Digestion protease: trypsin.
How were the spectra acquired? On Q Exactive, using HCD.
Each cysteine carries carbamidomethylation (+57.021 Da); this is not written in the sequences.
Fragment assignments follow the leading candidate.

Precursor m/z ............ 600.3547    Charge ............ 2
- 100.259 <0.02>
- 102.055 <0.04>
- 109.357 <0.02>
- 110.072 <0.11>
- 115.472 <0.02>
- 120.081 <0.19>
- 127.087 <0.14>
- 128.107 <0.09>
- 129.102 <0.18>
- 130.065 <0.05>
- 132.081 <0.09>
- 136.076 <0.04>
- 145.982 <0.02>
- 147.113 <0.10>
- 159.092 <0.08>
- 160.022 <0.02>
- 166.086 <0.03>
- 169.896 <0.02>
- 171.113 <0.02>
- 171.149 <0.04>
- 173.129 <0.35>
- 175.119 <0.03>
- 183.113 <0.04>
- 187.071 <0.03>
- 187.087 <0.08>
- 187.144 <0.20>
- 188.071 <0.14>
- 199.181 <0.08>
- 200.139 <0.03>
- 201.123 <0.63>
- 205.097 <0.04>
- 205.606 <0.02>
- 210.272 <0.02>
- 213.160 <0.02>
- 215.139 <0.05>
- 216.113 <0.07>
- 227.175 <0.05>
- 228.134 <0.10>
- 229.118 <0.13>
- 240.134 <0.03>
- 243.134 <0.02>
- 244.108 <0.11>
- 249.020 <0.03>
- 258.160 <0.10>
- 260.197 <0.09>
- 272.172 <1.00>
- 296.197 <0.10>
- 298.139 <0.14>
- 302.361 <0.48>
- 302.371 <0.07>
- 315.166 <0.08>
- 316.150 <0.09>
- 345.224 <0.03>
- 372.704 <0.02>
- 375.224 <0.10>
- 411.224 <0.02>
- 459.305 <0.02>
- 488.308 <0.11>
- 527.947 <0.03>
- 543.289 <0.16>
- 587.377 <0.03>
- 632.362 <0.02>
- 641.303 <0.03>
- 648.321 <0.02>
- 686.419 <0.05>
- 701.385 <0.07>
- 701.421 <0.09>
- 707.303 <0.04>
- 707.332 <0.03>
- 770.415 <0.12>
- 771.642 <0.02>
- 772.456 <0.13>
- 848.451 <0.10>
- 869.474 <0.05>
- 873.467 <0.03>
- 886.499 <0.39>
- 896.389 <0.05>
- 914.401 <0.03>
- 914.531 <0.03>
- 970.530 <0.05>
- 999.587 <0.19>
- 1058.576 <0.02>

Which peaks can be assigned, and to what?
147.11 y1, 260.20 y2, 375.22 y3, 488.31 y4, 587.38 y5, 701.42 y6, 772.46 y7, 886.50 y8, 999.59 y9, 201.12 b2, 129.10 y1-H2O, 869.47 y8-NH3, 183.11 b2-H2O, 296.20 b3-H2O, 411.22 b4-NH3, 173.13 a2

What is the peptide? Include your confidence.
VTINANVLDLK (0.99)

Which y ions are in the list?
y1, y2, y3, y4, y5, y6, y7, y8 and y9.

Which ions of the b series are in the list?
b2.

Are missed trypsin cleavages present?
No.

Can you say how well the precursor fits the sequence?
+2.3 ppm, based on a calculated m/z of 600.3533.